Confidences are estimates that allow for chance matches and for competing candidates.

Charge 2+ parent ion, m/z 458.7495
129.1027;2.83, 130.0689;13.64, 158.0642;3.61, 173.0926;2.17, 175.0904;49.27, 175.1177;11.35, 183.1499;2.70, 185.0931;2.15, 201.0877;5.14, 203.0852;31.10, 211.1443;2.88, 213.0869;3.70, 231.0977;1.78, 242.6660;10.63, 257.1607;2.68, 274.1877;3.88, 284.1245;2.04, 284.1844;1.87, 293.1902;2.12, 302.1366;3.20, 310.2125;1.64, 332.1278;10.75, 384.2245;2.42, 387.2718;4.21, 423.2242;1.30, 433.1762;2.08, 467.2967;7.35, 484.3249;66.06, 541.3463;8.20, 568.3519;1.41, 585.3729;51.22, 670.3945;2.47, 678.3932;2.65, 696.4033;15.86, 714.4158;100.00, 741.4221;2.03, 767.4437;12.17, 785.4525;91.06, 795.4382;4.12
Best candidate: MAETPIVR
Reliability: 99%
Lower-ranked matches: none
Monoisotopic mass: 915.4848 Da; Cleavages seen: 7 of 7; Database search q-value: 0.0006; Protein: Juvenile hormone esterase-like isoform X1 (LOC113498447, A0A7E5W0T6); Protein positions: 17-24; Protein's organism: Trichoplusia ni; Observed mass: 915.484 Da; Residues whose order the peaks leave open: none
Labelled peaks:
m/z 175.1177: y1
m/z 274.1877: y2
m/z 387.2718: y3
m/z 484.3249: y4
m/z 242.6660: y4^2
m/z 585.3729: y5
m/z 293.1902: y5^2
m/z 714.4158: y6
m/z 785.4525: y7
m/z 203.0852: b2
m/z 332.1278: b3
m/z 433.1762: b4
m/z 257.1607: y2-17
m/z 467.2967: y4-17
m/z 568.3519: y5-17
m/z 284.1844: y5-18^2
m/z 696.4033: y6-18
m/z 767.4437: y7-18
m/z 384.2245: y7-18^2
m/z 175.0904: a2
m/z 173.0926: internal-AE-28
m/z 183.1499: internal-PI-28
m/z 201.0877: internal-AE
m/z 211.1443: internal-PI
m/z 213.0869: internal-ET-18
m/z 231.0977: internal-ET
m/z 284.1245: internal-AET-18
m/z 302.1366: internal-AET
m/z 310.2125: internal-PIV

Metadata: The study's record names Spodoptera frugiperda and Trichoplusia ni. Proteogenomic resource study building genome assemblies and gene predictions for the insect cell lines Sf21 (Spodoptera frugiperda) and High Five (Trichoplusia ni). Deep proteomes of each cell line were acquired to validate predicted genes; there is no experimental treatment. The sample: strain: High Five; material: cells; extract: tryptic peptides, high pH reversed-phase prefractionated; method: MaxQuant Andromeda peak list, HCD FTMS. The peptides result from digestion with trypsin. Note that fragments of known charge are reported as if singly charged.